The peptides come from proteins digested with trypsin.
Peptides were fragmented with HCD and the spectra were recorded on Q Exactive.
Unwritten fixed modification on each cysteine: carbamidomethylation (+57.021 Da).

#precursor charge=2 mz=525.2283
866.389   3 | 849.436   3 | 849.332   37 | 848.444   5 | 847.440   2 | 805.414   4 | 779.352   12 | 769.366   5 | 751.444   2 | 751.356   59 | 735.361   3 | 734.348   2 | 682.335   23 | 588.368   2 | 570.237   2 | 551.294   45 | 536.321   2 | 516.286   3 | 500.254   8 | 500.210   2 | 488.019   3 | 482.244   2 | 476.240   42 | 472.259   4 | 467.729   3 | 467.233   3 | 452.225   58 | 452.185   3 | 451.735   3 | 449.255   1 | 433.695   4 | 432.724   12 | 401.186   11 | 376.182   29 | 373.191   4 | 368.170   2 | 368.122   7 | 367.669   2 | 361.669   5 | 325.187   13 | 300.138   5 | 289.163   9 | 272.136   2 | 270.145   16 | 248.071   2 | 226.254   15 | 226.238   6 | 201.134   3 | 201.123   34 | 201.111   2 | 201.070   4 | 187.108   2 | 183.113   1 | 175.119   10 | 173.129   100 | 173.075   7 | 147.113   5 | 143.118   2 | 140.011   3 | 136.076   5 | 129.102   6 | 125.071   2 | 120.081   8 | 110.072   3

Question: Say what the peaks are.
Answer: 136.076 = imm. Y, 173.129 = a2, 175.119 = y1, 183.113 = b2-18, 201.123 = b2, 270.145 = b3-98, 272.136 = y2-17, 289.163 = y2, 368.122 = b3, 376.182 = y6-98^2, 401.186 = b4-98, 432.724 = y7-98^2, 452.225 = y3, 476.240 = prec-98^2, 500.254 = b5-98, 551.294 = y4, 682.335 = y5, 751.356 = y6-98, 849.332 = y6

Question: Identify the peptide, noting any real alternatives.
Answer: SLS(+79.97)MVYNR
How sure: firm
Alternatives: none

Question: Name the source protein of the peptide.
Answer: ATP synthase gamma chain 1, chloroplastic (ATPC1, Q01908), residues 345 to 352 (other genes whose proteins hold it: 2).